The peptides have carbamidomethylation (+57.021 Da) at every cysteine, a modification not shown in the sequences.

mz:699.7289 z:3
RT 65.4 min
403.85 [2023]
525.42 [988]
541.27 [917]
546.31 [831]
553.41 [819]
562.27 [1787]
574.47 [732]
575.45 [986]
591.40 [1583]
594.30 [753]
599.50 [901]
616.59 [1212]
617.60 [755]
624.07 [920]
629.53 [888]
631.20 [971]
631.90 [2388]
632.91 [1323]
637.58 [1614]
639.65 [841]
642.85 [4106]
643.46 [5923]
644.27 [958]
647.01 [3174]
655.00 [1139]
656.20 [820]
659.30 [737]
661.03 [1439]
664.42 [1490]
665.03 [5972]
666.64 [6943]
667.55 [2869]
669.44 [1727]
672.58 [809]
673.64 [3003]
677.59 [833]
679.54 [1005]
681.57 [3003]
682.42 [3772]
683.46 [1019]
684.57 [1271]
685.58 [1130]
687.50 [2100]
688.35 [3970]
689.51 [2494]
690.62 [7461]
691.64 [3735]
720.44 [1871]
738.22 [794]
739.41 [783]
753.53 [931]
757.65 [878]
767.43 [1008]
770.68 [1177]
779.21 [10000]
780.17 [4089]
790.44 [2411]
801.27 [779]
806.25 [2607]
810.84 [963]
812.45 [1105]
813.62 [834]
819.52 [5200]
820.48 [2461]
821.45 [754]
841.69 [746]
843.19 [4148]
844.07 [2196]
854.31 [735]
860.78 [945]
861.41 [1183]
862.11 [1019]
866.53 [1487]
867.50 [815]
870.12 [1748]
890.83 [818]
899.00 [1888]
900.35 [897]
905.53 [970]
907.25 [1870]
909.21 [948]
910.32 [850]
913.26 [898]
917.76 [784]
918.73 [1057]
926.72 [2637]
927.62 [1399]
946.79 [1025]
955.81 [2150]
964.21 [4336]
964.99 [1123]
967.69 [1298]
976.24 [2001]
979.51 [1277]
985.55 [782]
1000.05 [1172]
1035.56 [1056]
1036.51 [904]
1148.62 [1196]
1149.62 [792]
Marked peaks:
mz,ion
541.27,b5
591.40,y5
616.59,y11^2+
643.46,y17^3+
720.44,y6
767.43,b7
779.21,y14^2+
819.52,y7 or b15^2+
843.19,y15^2+
866.53,b8
867.50,b8 M+1
870.12,b16^2+
907.25,y16^2+
926.72,b17^2+
964.21,y17^2+
976.24,b18^2+
979.51,b9
Candidates, best first: {"VANQKPEVLGNKVEMTLVK": "confident, 99%"}
Mods: none
Elemental formula: C92H161N25O28S
Cleavages seen: 12 of 18
Precursor neutral mass: 2096.165 Da
Order not shown by the fragments: V1-A2, P6-E7, G10-V13, M15-T16

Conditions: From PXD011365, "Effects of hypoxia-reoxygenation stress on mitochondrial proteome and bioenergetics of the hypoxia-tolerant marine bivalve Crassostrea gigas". Organism: Magallana gigas. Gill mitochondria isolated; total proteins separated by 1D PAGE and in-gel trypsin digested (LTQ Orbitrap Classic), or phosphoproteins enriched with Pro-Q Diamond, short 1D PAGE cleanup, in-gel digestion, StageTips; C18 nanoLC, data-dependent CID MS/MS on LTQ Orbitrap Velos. Experimental condition: material: gill mitochondria; extract: phosphoprotein-enriched mitochondrial proteins. Peptides were produced with trypsin as the protease. For these spectra the fragmentation method was CID. Fragment m/z values are accurate only to about 0.5.